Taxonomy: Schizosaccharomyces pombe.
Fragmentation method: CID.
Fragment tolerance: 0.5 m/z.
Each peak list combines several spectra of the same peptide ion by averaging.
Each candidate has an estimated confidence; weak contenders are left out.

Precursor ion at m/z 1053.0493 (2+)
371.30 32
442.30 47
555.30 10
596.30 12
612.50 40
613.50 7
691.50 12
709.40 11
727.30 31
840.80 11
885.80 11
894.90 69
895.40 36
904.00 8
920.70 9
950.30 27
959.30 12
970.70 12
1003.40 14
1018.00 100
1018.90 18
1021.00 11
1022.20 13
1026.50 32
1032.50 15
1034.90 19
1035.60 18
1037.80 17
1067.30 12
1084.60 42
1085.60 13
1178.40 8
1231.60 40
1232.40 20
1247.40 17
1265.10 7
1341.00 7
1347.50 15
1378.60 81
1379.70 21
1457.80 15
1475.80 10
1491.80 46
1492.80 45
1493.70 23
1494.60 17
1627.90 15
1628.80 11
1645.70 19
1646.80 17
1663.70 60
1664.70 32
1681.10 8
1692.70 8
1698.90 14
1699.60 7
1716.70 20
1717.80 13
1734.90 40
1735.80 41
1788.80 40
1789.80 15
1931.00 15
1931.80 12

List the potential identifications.
STQPSIIFFDEIDGLAPVR (99%)

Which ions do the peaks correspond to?
- 371.30: y3
- 442.30: y4
- 555.30: y5
- 596.30: b6-H2O
- 612.50: y6
- 613.50: y6+i
- 709.40: b7-H2O or y7-H2O
- 727.30: y7 or b7
- 894.90: y16²⁺
- 959.30: y17²⁺
- 1003.40: b9-H2O
- 1084.60: y10
- 1085.60: y10+i
- 1231.60: y11
- 1232.40: y11+i
- 1378.60: y12
- 1379.70: y12+i
- 1475.80: b13-H2O
- 1491.80: y13
- 1492.80: y13+i
- 1645.70: b15-H2O
- 1663.70: b15
- 1664.70: b15+i
- 1716.70: b16-H2O
- 1734.90: b16
- 1735.80: b16+i
- 1788.80: y16
- 1789.80: y16+i
- 1931.00: b18
- 1931.80: b18+i

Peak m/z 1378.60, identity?
The ion at m/z 1378.60 is y12, corresponding to the last 12 residues (FFDEIDGLAPVR), charge 1+.

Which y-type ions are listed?
y3, y4, y5, y6, y10, y11, y12, y13, y16 and y17.